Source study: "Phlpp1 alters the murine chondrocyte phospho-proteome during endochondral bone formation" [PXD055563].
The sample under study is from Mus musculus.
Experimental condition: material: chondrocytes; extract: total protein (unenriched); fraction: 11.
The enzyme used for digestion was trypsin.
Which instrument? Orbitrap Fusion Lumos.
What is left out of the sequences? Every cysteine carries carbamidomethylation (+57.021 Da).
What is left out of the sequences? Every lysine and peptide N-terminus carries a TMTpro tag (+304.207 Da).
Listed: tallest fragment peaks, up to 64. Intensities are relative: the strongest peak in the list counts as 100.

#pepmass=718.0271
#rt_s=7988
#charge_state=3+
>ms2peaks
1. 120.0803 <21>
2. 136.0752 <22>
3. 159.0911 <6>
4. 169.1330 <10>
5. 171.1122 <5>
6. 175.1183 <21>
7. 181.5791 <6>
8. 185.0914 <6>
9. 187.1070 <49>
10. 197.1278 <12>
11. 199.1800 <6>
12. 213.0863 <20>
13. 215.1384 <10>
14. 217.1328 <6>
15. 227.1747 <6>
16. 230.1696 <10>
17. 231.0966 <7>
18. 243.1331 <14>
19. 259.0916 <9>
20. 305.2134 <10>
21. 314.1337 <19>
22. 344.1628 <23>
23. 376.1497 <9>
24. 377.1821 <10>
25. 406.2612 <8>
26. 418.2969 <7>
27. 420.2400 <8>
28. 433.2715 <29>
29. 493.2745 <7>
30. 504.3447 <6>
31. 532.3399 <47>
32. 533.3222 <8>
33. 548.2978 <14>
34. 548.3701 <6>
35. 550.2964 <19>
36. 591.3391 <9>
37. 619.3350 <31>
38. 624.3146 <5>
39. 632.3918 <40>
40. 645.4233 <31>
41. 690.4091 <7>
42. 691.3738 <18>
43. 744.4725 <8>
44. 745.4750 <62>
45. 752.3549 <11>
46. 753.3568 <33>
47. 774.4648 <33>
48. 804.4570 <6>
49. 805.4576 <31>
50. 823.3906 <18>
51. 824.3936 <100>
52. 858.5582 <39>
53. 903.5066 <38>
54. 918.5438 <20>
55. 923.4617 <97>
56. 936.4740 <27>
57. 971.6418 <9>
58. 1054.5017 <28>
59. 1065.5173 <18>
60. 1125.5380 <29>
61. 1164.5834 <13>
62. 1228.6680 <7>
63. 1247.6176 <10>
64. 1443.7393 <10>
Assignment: MGMEAVMALLEATPDTPA
Probability: 90%
Molecular formula: C86[13C]7H155N19[15N]2O30S3; Theoretical neutral mass: 2151.0586 Da; Explained intensity: 30%; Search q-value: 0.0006; Residues the ladder does not order: M1-G2, L9-T16, P17-A18
Peak identities: {"y2": 187.1070, "whole tag": 305.2134, "int(TPD)": 314.1337, "b2": 493.2745, "b3": 624.3146, "b4": 753.3568, "b5": 824.3936, "b6": 923.4617, "b7": 1054.5017, "b8": 1125.5380}